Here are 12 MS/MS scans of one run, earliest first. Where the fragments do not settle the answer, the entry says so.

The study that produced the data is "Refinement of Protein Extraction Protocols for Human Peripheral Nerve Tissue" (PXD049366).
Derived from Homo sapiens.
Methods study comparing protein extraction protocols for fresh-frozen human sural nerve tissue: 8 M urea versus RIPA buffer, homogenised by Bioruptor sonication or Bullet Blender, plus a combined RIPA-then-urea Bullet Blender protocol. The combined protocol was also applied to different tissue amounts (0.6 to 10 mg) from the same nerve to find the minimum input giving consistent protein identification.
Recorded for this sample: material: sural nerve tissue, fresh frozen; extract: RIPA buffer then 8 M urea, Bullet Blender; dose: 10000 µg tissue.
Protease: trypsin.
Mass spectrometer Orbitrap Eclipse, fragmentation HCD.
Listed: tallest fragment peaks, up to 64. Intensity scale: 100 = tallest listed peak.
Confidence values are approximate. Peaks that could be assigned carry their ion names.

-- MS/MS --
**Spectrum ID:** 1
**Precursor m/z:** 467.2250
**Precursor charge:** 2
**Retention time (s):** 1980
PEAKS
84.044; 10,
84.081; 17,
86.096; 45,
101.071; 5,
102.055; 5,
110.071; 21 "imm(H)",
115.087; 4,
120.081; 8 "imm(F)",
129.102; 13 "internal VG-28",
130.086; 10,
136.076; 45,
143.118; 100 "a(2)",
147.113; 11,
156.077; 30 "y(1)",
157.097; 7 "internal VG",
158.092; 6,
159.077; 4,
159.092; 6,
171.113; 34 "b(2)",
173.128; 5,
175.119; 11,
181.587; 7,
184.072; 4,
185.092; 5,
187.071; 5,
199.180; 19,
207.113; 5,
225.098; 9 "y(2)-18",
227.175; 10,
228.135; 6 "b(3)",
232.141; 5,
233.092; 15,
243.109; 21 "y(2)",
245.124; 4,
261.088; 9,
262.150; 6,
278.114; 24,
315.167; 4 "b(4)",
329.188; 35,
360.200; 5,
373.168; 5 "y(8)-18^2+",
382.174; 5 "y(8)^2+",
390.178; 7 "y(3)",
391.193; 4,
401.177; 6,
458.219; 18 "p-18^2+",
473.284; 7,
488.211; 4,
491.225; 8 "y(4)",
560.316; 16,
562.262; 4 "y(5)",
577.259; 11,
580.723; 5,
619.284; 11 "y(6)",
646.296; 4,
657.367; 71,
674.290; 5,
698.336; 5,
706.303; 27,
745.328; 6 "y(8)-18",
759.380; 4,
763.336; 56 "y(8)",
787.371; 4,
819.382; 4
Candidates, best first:
1. AVGSGATFSH, confident
Elemental formula: C40H60N12O14
Cleavages seen: 8 of 9
Measured neutral mass: 932.435 Da
Peptide ends: one end was not made by the enzyme
Stretches of unproven order: A1-V2

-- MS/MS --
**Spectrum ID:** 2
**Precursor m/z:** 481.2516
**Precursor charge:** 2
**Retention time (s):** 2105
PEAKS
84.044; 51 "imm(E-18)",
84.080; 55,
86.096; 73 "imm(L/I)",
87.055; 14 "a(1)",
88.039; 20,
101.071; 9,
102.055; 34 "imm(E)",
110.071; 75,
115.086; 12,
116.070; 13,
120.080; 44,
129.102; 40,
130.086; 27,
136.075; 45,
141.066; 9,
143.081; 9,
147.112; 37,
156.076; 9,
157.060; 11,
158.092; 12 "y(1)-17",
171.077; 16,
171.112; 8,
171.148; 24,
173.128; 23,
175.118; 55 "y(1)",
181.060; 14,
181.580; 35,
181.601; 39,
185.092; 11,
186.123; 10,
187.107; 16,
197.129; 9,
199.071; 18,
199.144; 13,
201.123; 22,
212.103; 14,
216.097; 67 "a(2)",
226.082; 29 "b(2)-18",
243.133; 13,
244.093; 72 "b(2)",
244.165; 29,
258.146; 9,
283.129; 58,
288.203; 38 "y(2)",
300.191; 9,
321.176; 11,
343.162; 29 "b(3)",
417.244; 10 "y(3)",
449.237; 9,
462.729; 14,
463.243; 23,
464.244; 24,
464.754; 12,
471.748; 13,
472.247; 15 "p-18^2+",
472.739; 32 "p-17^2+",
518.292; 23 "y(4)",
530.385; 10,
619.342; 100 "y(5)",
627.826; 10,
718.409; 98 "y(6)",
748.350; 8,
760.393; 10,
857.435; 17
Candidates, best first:
1. NEVTTEIR, confident
Elemental formula: C39H68N12O16
Cleavages seen: 6 of 7
Measured neutral mass: 960.489 Da
Peptide ends: one end was not made by the enzyme
Stretches of unproven order: N1-E2

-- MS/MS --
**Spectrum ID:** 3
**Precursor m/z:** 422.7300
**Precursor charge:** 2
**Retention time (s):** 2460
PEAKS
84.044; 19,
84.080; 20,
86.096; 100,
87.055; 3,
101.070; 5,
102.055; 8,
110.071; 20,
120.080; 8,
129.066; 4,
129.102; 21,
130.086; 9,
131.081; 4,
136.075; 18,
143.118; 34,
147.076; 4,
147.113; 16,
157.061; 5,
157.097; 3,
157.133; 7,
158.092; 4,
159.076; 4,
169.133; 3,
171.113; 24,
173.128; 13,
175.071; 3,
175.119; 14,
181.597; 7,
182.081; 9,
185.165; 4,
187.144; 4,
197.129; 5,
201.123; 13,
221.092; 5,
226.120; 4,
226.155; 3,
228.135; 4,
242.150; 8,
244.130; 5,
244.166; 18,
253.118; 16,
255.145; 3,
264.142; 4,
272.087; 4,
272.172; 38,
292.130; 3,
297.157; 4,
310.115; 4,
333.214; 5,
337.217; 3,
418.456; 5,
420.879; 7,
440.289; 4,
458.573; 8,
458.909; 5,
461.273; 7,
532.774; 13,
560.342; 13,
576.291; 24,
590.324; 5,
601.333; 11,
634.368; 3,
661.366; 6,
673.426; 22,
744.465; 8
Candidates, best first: no reliable match
Measured neutral mass: 843.445 Da

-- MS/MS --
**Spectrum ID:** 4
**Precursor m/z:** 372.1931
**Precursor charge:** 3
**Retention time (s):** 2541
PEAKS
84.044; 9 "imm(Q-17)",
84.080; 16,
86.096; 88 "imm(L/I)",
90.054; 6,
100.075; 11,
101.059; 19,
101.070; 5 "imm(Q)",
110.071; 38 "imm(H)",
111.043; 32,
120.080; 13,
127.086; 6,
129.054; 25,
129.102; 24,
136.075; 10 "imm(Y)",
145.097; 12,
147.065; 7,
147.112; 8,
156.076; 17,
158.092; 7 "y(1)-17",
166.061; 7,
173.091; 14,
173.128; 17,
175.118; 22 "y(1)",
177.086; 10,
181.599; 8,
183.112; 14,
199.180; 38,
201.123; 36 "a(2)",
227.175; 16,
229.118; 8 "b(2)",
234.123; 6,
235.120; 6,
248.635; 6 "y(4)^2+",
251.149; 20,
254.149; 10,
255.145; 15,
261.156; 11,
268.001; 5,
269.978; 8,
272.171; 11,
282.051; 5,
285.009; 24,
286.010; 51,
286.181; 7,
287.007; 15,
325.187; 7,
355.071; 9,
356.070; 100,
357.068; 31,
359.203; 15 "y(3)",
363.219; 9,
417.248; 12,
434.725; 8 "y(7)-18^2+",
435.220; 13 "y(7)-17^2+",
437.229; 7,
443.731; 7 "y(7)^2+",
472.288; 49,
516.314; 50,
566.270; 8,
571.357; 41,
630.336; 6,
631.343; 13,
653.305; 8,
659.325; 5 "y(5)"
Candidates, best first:
1. DLQVYHPSR, likely
Measured neutral mass: 1113.557 Da

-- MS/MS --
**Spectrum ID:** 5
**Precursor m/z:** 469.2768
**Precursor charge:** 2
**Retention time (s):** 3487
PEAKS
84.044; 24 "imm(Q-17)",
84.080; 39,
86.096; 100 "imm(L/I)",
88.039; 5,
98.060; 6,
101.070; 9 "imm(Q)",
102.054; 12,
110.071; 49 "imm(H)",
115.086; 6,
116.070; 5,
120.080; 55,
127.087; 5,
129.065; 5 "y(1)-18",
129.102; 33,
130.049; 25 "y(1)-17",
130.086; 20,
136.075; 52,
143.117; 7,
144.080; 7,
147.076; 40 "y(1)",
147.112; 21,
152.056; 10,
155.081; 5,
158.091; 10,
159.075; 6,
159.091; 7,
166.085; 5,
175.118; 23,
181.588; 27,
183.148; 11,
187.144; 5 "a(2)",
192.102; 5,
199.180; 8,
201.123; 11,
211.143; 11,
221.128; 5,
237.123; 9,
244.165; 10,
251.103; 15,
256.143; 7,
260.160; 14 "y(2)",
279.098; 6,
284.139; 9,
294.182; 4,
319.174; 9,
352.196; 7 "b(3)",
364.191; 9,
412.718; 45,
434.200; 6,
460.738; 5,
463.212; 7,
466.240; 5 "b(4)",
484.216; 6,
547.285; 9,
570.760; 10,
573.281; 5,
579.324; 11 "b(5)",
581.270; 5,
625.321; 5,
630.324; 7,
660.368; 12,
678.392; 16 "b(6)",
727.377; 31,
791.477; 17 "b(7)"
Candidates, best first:
1. TLHNLVIQ, probable
Elemental formula: C42H72N12O12
Cleavages seen: 5 of 7
Measured neutral mass: 936.539 Da
Peptide ends: one end was not made by the enzyme
Stretches of unproven order: T1-H3

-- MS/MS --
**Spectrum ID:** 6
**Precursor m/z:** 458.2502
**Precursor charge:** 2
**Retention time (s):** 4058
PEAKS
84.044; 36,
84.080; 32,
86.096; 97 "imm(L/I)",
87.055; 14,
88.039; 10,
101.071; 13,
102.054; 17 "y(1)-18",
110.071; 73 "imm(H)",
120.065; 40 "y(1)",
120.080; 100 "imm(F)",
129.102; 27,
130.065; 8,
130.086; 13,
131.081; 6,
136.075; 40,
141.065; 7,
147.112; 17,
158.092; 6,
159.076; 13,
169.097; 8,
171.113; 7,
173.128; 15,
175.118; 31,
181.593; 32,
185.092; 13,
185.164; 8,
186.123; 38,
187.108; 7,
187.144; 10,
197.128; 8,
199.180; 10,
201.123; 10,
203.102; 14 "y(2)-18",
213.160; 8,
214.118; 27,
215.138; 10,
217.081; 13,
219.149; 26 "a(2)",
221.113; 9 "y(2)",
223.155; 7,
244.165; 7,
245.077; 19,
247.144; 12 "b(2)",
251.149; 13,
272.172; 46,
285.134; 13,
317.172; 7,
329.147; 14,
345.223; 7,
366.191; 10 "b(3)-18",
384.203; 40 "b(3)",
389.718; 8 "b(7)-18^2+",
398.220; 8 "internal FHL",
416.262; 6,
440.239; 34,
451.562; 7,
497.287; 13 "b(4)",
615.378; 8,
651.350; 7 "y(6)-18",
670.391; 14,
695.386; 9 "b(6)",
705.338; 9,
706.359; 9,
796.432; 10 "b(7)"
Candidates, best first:
1. VFHLPTTT, probable
Elemental formula: C43H66N10O12
Cleavages seen: 5 of 7
Measured neutral mass: 914.486 Da
Peptide ends: one end was not made by the enzyme
Stretches of unproven order: V1-F2, P5-T6

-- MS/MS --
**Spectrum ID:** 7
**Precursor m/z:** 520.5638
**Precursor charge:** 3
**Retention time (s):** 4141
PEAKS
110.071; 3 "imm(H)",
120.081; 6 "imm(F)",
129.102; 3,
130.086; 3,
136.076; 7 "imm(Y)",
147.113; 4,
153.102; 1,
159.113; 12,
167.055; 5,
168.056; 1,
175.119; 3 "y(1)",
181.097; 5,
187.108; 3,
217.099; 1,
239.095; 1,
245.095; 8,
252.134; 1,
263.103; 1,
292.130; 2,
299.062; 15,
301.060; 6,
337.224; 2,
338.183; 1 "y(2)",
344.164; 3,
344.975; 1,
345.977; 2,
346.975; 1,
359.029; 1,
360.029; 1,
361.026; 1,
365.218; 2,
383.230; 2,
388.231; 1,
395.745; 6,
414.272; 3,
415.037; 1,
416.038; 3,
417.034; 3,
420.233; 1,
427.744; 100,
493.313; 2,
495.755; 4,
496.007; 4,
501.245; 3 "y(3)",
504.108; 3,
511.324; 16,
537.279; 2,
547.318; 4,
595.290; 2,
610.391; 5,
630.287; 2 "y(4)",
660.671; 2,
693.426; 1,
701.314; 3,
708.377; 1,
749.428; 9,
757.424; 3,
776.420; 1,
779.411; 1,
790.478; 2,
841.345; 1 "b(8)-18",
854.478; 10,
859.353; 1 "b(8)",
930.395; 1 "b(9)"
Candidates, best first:
1. DSFHVDSAAEYYR, likely
Measured neutral mass: 1558.670 Da

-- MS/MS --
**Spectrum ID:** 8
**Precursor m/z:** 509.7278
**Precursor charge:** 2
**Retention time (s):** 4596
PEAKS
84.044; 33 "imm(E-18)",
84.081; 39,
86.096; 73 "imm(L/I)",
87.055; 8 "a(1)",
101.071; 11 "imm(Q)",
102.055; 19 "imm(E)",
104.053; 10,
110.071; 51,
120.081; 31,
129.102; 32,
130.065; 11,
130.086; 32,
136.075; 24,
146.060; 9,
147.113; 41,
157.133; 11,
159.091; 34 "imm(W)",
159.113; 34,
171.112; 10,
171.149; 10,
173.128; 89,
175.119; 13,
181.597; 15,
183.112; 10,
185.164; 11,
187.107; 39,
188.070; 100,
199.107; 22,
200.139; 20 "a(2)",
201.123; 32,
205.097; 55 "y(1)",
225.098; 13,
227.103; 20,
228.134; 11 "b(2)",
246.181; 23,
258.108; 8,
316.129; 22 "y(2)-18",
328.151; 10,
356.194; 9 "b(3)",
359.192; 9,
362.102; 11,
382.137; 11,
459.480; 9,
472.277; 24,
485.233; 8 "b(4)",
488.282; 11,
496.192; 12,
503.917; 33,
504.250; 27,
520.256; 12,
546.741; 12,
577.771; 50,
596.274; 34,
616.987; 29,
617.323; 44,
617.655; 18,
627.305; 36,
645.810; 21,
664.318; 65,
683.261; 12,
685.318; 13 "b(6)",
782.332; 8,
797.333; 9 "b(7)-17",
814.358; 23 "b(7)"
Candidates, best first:
1. NLQEAEEW, likely
Measured neutral mass: 1017.441 Da

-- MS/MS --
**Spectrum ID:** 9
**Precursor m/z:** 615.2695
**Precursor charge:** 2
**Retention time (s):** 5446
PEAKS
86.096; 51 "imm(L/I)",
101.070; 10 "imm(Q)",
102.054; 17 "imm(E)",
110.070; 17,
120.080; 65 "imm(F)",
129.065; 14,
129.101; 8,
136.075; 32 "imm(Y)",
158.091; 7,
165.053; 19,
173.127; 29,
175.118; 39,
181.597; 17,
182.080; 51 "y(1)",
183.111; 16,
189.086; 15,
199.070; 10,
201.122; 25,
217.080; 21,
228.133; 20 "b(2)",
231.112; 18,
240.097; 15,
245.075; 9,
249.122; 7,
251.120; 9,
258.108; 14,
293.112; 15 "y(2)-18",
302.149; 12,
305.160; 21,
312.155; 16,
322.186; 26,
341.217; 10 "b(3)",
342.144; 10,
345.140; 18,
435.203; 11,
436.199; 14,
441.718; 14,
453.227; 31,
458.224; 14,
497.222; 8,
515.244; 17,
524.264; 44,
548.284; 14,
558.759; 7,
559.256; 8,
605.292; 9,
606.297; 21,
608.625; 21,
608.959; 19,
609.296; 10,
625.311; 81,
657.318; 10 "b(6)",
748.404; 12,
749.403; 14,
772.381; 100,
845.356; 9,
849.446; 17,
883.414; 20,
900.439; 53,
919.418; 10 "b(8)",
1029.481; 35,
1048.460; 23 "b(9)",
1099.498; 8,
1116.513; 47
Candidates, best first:
1. VQLSNDFDEY, likely
Measured neutral mass: 1228.524 Da

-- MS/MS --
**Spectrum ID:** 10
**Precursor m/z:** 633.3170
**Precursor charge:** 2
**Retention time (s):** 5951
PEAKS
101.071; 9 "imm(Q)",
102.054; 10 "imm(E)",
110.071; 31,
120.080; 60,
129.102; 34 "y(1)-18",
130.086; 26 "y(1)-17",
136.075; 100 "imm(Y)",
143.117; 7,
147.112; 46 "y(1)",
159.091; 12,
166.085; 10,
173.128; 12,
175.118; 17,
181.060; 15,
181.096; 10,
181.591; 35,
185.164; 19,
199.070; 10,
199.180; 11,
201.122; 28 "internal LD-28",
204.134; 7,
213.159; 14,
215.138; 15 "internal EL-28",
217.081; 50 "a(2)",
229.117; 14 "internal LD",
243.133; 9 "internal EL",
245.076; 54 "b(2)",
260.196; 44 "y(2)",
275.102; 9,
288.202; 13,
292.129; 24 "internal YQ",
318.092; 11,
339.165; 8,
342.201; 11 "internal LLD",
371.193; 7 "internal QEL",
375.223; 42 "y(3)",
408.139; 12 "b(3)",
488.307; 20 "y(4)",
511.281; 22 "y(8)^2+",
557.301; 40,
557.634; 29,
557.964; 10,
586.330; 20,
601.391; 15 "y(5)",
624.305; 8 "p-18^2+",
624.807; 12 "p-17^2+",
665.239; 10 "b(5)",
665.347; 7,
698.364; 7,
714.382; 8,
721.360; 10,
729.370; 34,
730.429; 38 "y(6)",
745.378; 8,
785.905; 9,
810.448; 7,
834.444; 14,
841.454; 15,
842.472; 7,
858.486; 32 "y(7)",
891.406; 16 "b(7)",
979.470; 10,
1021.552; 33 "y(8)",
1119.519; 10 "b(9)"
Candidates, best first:
1. DEYQELLDIK, confident
Elemental formula: C56H88N12O21
Cleavages seen: 8 of 9
Measured neutral mass: 1264.619 Da
Peptide ends: one end was not made by the enzyme
Stretches of unproven order: D1-E2

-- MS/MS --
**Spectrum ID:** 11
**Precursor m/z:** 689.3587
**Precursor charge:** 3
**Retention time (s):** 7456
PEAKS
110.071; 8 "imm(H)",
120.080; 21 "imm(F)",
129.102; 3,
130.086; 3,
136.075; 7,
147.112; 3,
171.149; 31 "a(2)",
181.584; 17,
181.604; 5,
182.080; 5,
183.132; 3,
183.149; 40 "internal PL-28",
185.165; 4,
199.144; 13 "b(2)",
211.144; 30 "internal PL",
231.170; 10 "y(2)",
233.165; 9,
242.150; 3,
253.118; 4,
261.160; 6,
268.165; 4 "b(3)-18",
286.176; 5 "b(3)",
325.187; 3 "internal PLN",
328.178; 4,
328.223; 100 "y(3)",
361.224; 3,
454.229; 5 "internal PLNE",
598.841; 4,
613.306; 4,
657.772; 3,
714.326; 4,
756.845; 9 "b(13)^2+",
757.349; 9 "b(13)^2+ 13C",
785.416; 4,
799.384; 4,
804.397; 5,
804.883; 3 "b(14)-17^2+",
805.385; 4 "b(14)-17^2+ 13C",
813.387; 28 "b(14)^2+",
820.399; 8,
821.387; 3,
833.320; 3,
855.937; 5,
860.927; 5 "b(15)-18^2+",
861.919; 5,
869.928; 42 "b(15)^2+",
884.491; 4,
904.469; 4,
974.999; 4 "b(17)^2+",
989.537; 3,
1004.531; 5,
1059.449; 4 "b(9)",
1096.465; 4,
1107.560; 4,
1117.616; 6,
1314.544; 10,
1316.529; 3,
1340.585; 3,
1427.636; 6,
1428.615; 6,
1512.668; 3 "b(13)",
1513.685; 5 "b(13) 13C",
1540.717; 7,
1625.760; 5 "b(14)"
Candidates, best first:
1. VVSMDENFHPLNELIPLV, probable
Elemental formula: C94H148N22O28S
Cleavages seen: 8 of 17
Measured neutral mass: 2065.054 Da
Peptide ends: one end was not made by the enzyme
Stretches of unproven order: M4-H9, P10-E13

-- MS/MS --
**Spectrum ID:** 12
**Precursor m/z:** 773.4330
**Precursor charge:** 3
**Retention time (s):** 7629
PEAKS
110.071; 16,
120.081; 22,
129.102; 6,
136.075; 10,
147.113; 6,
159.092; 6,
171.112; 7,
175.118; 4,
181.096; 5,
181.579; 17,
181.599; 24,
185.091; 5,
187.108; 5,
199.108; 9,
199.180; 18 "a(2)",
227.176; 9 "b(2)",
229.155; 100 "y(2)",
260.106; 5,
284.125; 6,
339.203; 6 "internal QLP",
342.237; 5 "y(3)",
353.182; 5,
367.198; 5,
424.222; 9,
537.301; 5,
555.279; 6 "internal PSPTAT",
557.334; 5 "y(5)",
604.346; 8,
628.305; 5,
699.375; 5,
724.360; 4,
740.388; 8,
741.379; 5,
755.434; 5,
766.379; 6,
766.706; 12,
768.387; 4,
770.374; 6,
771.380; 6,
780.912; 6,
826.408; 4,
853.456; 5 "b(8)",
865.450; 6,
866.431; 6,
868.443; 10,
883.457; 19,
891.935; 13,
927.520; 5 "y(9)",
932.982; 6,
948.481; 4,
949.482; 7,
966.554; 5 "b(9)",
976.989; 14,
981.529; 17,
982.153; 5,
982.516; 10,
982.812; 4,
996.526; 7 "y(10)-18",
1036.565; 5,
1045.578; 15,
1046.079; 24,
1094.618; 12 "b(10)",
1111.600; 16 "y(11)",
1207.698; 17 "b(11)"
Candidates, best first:
1. IIPTLEEGLQLPSPTATSQLPL, probable
Elemental formula: C105H176N24O34
Cleavages seen: 9 of 21
Measured neutral mass: 2317.277 Da
Peptide ends: one end was not made by the enzyme
Stretches of unproven order: P3-G8, P12-S13, P14-T17, S18-Q19, P21-L22